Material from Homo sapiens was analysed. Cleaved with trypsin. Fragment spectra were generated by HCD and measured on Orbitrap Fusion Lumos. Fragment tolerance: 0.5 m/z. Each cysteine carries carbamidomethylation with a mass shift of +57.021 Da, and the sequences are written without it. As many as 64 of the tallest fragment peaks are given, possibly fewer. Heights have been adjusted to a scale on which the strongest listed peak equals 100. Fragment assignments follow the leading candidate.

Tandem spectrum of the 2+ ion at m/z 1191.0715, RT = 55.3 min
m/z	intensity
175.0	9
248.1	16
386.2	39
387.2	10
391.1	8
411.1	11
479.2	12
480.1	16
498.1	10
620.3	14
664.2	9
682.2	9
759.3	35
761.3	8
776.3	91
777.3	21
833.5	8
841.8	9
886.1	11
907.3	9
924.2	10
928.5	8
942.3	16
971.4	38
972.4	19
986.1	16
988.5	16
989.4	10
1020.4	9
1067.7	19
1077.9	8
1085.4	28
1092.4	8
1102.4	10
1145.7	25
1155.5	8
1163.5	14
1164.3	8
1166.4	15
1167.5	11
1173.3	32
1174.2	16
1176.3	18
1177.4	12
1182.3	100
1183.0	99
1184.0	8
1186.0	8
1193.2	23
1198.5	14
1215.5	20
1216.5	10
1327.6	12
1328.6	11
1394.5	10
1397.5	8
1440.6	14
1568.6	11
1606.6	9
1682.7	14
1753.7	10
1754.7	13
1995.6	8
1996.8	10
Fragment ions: 175.0 is y1+, 386.2 is y3+, 776.3 is y6+, 988.5 is y8+, 1102.4 is y9+, 1215.5 is y10+, 886.1 is y15++, 986.1 is y17++, 1067.7 is y18++, 248.1 is b2+, 411.1 is b3+, 498.1 is b4+, 682.2 is b6+, 924.2 is b8+, 1166.4 is b10+, 1995.6 is b17+, 759.3 is y6-NH3+, 971.4 is y8-NH3+, 1085.4 is y9-NH3+, 1198.5 is y10-NH3+, 1327.6 is y11-NH3+, 1440.6 is y12-NH3+, 480.1 is b4-H2O+, 664.2 is b6-H2O+, 907.3 is b8-NH3+, 1020.4 is b9-NH3+, 1182.3 is prec-H2O++, 1183.0 is prec-NH3++, 387.2 is y3+ 13C, 777.3 is y6+ 13C, 972.4 is y8-NH3+ 13C, 989.4 is y8+ 13C, 1167.5 is b10+ 13C, 1216.5 is y10+ 13C, 1328.6 is y11-NH3+ 13C, 1996.8 is b17+ 13C
Assignment: SCYSLANQLELNPDFSRPNR
Estimated confidence: near certain, 99%
Modifications: only the fixed ones
Precursor error: +2.3 ppm
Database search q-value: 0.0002
Source protein: Glycogen debranching enzyme (AGL, P35573)
Protein positions: 171-190
Organism: Homo sapiens
Precursor neutral mass: 2380.128 Da